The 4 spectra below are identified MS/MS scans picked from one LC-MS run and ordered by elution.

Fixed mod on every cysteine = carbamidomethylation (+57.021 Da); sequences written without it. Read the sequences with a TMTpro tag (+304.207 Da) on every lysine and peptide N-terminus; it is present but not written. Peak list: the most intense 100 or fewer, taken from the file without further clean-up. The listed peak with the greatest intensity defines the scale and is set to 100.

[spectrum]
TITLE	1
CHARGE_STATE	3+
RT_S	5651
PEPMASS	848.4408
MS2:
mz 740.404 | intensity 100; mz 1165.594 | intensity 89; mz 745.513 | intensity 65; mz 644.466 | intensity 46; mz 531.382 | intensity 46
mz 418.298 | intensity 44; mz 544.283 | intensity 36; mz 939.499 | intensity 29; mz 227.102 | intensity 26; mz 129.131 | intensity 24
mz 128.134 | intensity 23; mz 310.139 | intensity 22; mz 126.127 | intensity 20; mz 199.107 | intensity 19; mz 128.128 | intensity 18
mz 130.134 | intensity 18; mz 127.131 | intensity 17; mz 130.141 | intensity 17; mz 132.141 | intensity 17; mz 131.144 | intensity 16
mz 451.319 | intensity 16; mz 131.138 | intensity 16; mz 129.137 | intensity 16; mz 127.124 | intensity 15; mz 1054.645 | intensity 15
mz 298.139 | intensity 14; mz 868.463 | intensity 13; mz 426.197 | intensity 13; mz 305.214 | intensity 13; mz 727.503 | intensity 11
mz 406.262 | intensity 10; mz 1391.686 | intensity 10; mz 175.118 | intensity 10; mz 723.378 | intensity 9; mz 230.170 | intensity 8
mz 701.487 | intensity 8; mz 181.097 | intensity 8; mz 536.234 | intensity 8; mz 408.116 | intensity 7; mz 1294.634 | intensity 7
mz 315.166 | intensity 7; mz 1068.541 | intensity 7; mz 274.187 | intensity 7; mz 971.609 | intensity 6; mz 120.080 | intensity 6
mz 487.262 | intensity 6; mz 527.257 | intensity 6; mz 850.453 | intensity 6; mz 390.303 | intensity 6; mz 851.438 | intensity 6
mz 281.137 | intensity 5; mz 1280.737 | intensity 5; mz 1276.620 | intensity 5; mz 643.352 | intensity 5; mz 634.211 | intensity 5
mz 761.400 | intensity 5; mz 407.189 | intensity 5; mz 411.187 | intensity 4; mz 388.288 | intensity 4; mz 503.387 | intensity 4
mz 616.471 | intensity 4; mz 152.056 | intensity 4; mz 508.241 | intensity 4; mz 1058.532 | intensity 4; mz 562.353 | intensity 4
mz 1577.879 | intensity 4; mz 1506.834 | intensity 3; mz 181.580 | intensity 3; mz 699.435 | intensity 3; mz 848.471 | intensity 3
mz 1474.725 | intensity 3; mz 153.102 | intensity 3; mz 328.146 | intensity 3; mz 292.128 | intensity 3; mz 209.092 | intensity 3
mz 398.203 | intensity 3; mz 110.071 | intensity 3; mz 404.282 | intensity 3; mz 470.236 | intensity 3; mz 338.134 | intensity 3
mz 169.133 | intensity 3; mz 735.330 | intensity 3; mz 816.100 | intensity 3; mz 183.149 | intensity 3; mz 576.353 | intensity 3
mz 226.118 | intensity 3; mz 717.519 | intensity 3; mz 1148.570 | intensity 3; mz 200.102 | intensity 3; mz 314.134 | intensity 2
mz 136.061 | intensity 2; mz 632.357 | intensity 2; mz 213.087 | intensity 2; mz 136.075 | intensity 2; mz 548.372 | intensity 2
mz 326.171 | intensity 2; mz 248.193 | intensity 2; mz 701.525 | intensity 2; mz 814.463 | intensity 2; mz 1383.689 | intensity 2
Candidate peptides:
* LIITPET[+79.9663]PEPEAQPVGPQSR: 0.99
Modified residues: phosphorylation on T7 | Elemental formula: C103[13C]7H181N26[15N]2O38P | Cleavages seen: 16 of 19 | Protein: Inositol-trisphosphate 3-kinase C (Itpkc, Q7TS72) | Order taken from the database: P5-E6, P17-S19
Peak assignments:
126.127	reporter ion
127.124	reporter ion
127.131	reporter ion
128.128	reporter ion
128.134	reporter ion
129.131	reporter ion
129.137	reporter ion
130.134	reporter ion
130.141	reporter ion
131.138	reporter ion
131.144	reporter ion
132.141	reporter ion
175.118	y1+
181.097	internal TP-H2O
199.107	internal TP
200.102	internal AQ
209.092	internal PE-H2O
226.118	internal QP
227.102	internal PE
298.139	internal PEA
305.214	whole tag
390.303	a1+
408.116	internal PET[+79.9663]
418.298	b1+
426.197	internal PEAQ
470.236	y4-NH3+
487.262	y4+
503.387	a2+
527.257	y5-NH3+
531.382	b2+
544.283	y5+
616.471	a3+
634.211	internal PET[+79.9663]PE
643.352	y6+
644.466	b3+
717.519	a4+
723.378	y7-NH3+
727.503	b4-H2O+
740.404	y7+
745.513	b4+
850.453	y8-H2O+
851.438	y8-NH3+
868.463	y8+
939.499	y9+
971.609	b6+
1054.645	b7-H3PO4+
1068.541	y10+
1148.570	y11-NH3+
1165.594	y11+
1276.620	y12-H2O+
1280.737	b9-H3PO4+
1294.634	y12+
1391.686	y13+
1474.725	y14-H3PO4+
1506.834	b11-H3PO4+
1577.879	b12-H3PO4+

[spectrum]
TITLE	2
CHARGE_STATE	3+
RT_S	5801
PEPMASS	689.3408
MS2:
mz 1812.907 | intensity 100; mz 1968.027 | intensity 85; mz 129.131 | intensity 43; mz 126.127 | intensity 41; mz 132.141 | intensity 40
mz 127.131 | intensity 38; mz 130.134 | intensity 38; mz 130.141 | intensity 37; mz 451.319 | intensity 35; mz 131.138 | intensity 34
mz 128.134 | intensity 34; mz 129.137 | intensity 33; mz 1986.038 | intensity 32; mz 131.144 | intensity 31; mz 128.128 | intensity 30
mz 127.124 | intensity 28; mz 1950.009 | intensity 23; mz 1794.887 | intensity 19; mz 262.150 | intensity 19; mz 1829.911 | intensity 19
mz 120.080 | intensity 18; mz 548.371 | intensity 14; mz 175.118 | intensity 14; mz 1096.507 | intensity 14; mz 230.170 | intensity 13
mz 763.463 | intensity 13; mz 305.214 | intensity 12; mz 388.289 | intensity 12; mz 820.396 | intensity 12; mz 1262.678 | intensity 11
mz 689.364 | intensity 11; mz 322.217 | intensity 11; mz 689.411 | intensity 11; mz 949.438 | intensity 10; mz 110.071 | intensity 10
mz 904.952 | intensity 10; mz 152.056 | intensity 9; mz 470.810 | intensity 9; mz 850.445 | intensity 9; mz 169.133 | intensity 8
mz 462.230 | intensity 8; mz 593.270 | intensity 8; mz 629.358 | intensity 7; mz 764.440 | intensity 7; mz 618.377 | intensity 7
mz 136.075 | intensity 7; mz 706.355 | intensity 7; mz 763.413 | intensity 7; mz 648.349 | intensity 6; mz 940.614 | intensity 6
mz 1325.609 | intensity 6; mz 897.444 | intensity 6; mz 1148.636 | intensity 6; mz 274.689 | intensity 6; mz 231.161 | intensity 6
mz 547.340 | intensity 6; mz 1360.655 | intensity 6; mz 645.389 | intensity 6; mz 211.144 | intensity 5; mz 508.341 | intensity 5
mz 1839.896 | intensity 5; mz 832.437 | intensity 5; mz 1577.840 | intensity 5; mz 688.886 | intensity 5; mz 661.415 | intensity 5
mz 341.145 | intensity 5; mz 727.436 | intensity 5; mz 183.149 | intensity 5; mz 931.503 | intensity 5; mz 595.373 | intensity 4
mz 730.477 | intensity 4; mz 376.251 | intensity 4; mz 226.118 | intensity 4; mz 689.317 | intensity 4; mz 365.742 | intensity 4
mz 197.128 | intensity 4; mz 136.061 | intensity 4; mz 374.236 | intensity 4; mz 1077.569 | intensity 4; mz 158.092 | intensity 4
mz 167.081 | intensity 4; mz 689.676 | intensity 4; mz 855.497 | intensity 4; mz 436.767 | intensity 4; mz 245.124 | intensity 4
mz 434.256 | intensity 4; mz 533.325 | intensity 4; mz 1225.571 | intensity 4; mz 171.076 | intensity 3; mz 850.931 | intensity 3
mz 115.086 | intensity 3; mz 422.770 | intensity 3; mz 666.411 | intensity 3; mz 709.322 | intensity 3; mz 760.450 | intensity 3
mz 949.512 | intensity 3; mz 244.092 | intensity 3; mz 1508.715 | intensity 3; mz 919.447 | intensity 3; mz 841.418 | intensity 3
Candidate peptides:
* RLS[+79.9663]TQFENLMAESR: 0.98
Modified residues: phosphorylation on S3 | Elemental formula: C78[13C]7H142N23[15N]2O30PS | Cleavages seen: 10 of 13 | Protein: Syncoilin (Sync, Q9EPM5) | Order taken from the database: L2-S3, T4-Q5, A11-E12
Peak assignments:
120.080	imm F
126.127	reporter ion
127.124	reporter ion
127.131	reporter ion
128.128	reporter ion
128.134	reporter ion
129.131	reporter ion
129.137	reporter ion
130.134	reporter ion
130.141	reporter ion
131.138	reporter ion
131.144	reporter ion
132.141	reporter ion
158.092	y1-NH3+
175.118	y1+
231.161	b1++
245.124	y2-NH3+
262.150	y2+
305.214	whole tag
322.217	b3-H3PO4++
436.767	b5-H3PO4++
462.230	y4+
593.270	y5+
706.355	y6+
820.396	y7+
949.438	y8+
1096.507	y9+
1148.636	b7-H3PO4+
1262.678	b8-H3PO4+
1325.609	y11+
1360.655	b8+
1577.840	b11-H3PO4+

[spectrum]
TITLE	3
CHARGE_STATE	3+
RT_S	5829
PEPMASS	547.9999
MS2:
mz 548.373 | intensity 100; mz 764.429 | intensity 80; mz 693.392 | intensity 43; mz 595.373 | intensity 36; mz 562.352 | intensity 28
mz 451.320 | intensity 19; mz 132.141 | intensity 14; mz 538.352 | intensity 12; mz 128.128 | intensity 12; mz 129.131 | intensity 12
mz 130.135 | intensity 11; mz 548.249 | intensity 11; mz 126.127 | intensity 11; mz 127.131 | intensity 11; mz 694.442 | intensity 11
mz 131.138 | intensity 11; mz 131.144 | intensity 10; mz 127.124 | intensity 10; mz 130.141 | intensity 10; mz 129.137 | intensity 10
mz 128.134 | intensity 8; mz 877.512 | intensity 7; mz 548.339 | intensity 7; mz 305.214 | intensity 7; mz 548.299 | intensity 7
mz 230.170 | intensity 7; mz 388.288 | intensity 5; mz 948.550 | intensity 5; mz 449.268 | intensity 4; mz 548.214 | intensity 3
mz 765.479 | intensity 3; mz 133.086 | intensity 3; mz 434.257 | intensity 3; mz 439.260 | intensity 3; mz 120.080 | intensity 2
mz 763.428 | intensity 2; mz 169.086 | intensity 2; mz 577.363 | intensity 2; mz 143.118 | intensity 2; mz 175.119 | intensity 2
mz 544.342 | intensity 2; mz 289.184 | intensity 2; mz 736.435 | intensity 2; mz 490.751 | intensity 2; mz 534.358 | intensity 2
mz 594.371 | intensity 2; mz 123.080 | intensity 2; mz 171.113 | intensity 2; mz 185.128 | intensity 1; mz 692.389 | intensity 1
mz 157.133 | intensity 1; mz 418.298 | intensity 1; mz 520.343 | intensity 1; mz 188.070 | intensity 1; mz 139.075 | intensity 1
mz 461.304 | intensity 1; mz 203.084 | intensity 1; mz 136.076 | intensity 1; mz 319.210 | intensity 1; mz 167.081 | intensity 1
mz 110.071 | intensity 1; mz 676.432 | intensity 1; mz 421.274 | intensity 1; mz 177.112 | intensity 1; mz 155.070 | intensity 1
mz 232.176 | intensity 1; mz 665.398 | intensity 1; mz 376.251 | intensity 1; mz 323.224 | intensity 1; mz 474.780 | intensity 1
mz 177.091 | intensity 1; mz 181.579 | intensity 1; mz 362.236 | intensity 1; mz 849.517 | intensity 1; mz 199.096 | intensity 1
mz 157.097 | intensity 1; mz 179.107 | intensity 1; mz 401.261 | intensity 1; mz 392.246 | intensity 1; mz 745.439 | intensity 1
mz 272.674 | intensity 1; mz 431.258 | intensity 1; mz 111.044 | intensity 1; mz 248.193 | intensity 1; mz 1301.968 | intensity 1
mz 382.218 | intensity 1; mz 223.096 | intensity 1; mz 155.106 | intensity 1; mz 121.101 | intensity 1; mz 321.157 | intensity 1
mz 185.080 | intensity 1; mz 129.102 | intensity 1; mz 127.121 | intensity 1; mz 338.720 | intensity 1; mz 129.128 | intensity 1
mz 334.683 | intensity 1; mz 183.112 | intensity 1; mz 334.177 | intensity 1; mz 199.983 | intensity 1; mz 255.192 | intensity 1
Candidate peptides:
* GSIMALAVGSK: 0.99
Modified residues: only the fixed ones | Elemental formula: C60[13C]14H130N14[15N]4O20S | Cleavages seen: 10 of 10 | Protein: Collagen alpha-3(VI) chain (Col6a3, E9PWQ3) | Order taken from the database: none
Peak assignments:
126.127	reporter ion
127.121	reporter ion
127.124	reporter ion
127.131	reporter ion
128.128	reporter ion
128.134	reporter ion
129.102	internal VG-CO
129.128	reporter ion
129.131	reporter ion
129.137	reporter ion
130.135	reporter ion
130.141	reporter ion
131.138	reporter ion
131.144	reporter ion
132.141	reporter ion
143.118	internal AV-CO
157.097	internal VG
157.133	internal AL-CO
171.113	internal AV
185.128	internal AL
203.084	internal MA
289.184	y3-H2O++
305.214	whole tag
338.720	y4-H2O++
362.236	b1+
421.274	a2+
431.258	b2-H2O+
449.268	b2+
451.320	y1+
520.343	y2-H2O+
534.358	a3+
538.352	y2+
544.342	b3-H2O+
562.352	b3+
577.363	y3-H2O+
595.373	y3+
665.398	a4+
676.432	y4-H2O+
693.392	b4+
694.442	y4+
736.435	a5+
764.429	b5+
765.479	y5+
849.517	a6+
877.512	b6+
948.550	b7+

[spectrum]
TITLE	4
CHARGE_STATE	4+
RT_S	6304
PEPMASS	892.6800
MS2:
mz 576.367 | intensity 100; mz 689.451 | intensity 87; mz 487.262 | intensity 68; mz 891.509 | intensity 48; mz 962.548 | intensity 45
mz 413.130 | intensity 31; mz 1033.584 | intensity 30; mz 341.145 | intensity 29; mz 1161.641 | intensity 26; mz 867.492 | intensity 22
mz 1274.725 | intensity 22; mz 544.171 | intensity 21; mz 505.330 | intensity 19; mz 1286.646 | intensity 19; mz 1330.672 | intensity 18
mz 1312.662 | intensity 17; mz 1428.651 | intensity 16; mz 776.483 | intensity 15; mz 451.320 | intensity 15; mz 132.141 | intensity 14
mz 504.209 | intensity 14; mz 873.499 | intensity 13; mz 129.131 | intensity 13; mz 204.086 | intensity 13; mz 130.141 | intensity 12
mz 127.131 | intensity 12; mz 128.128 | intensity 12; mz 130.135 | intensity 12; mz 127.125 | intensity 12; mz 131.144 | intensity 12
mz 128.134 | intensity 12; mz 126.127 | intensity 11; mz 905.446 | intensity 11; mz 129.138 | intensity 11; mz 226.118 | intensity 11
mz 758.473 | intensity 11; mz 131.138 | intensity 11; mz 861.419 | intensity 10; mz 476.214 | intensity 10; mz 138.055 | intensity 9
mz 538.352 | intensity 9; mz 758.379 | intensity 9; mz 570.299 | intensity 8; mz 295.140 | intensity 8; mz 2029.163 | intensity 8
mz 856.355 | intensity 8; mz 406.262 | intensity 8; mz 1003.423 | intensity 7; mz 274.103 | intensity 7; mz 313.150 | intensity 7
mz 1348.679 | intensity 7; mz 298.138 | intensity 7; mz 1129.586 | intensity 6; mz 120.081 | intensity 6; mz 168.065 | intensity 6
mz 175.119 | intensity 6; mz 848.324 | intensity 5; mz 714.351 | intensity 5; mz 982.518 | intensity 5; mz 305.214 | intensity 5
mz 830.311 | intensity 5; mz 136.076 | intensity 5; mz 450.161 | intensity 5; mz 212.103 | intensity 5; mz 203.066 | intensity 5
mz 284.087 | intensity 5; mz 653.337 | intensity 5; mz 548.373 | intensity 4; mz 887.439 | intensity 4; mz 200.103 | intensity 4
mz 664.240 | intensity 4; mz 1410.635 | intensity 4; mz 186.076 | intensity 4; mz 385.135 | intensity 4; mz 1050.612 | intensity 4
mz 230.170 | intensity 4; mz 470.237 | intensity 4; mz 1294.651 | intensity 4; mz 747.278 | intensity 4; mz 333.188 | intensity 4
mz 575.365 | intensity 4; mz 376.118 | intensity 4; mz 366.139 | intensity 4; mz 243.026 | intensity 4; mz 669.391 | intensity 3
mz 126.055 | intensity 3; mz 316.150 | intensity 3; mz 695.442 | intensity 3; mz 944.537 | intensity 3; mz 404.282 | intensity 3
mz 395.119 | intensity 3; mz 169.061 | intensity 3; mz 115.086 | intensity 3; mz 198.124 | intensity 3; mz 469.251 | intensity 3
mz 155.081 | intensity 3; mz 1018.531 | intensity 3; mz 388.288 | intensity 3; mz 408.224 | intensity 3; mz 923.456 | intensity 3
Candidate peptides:
* TVAISDAAQLPQDYCTTPGGTLFSTT[+79.9663]PGGTR: 0.95
Modified residues: phosphorylation on T26 | Elemental formula: C144[13C]7H241N38[15N]2O55PS | Cleavages seen: 15 of 30 | Protein: Eukaryotic translation initiation factor 4E-binding protein 2 (Eif4ebp2, P70445) | Order taken from the database: D6-A7, P11-T17, P18-L22, S24-T26, P27-G28, G29-T30
Peak assignments:
120.081	imm F
126.127	reporter ion
127.125	reporter ion
127.131	reporter ion
128.128	reporter ion
128.134	reporter ion
129.131	reporter ion
129.138	reporter ion
130.135	reporter ion
130.141	reporter ion
131.138	reporter ion
131.144	reporter ion
132.141	reporter ion
136.076	imm Y
155.081	internal PG
175.119	y1+
198.124	internal PQ-CO
200.103	internal AQ
203.066	internal SD
212.103	internal PGG
226.118	internal PQ
274.103	internal SDA
298.138	internal ISD-H2O
305.214	whole tag
313.150	internal TPGG
316.150	internal ISD
333.188	y3+
341.145	internal PQD
406.262	b1+
469.251	y5-H2O+
470.237	y5-NH3+
487.262	y5+
504.209	internal PQDY
505.330	b2+
548.373	a3+
570.299	y6-H3PO4+
576.367	b3+
664.240	internal PQDYC
689.451	b4+
758.379	y8-H3PO4+
758.473	b5-H2O+
776.483	b5+
856.355	y8+
873.499	b6-H2O+
905.446	y9-H3PO4+
944.537	b7-H2O+
962.548	b7+
1003.423	y9+
1018.531	y10-H3PO4+
1033.584	b8+
1161.641	b9+
1274.725	b10+
1330.672	y14-H3PO4+
1410.635	y14-H2O+
1428.651	y14+

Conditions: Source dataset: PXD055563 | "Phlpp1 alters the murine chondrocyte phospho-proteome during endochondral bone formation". This sample is of Mus musculus origin. Experimental condition: material: chondrocytes; extract: phosphopeptide enriched (Fe-NTA); fraction: 10. Digestion: trypsin. The spectra were recorded on Orbitrap Fusion Lumos.